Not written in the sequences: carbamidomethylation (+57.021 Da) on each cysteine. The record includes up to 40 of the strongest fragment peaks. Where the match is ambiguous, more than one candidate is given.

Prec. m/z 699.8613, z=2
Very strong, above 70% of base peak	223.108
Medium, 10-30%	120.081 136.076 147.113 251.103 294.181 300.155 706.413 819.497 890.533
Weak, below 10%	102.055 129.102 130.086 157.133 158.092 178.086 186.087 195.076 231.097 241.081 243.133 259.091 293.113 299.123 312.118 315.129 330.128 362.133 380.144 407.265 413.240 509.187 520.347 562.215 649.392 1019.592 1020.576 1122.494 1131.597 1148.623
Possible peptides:
- SYEEALGELLFK (prob. 99%)
Monoisotopic mass: 1397.7078 Da; Mass error: +0.1 ppm; Backbone bonds with an ion: 10 of 11; Protein match: Glucose-6-phosphate isomerase (pgi, O25781); Protein positions: 432-443; Organism: Helicobacter pylori; Measured neutral mass: 1397.708 Da
Ion assignments:
a2+: 223.108
y6+: 706.413
b2+: 251.103
F immonium: 120.081
Y immonium: 136.076
y2+: 294.181
y7+: 819.497
y8+: 890.533
internal LGE: 300.155
y1+: 147.113
y10+: 1148.623
internal LGEL: 413.240
E immonium: 102.055
y3+: 407.265
b3+: 380.144
y1-H2O+: 129.102
internal EE: 259.091
internal EEA: 330.128
y4+: 520.347
y1-NH3+: 130.086
internal EE-H2O: 241.081
internal EEA-H2O: 312.118
internal YE: 293.113
b5-H2O+: 562.215
b4+: 509.187
internal EE-CO: 231.097
y10-NH3+: 1131.597
b3-H2O+: 362.133
internal EL: 243.133
y5+: 649.392

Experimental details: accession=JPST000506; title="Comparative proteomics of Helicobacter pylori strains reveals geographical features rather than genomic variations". Experimental condition: organism: Helicobacter pylori. Proteolysis: trypsin.